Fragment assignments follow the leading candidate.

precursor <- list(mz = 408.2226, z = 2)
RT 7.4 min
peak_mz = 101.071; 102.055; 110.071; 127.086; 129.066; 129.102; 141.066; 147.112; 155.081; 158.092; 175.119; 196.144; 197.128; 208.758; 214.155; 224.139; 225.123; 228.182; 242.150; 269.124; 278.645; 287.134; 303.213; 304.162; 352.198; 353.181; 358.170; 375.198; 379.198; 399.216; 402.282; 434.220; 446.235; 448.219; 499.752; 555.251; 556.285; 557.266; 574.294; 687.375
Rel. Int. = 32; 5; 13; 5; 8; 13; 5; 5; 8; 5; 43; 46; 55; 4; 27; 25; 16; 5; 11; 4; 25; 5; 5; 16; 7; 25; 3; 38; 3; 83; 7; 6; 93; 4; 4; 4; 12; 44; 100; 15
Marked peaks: {"175.119": "y_1 +R", "304.162": "y_2 +E", "375.198": "y_3 +A", "446.235": "y_4 +A", "574.294": "y_5 +Q", "687.375": "y_6 +L", "242.150": "b_2 +QL", "158.092": "y_1-NH3", "287.134": "y_2-NH3", "358.170": "y_3-NH3", "556.285": "y_5-H2O", "557.266": "y_5-NH3", "278.645": "y_5-H2O²⁺", "224.139": "b_2-H2O", "225.123": "b_2-NH3", "352.198": "b_3-H2O", "353.181": "b_3-NH3", "101.071": "a_1", "214.155": "a_2", "399.216": "precursor-H2O²⁺", "102.055": "imm E"}
Top candidate: QLQAAER
Assignment confidence: 99%
Alternatives: none close
Modifications: none | Mass error: +1.1 ppm | Intensity explained: 75% | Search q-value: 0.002 | From protein: Laminin subunit alpha-4 (LAMA4, Q16363) | Organism: Homo sapiens | Measured neutral mass: 814.431 Da | Residues the ladder does not order: none

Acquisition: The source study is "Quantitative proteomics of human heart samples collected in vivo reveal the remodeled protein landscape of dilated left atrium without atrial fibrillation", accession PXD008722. Organism of origin: Homo sapiens. The sample: material: right atrium biopsy; clinical group: mitral valve regurgitation; fraction: 6. Proteins were proteolysed with trypsin. Precursors were fragmented using HCD; instrument: Q Exactive.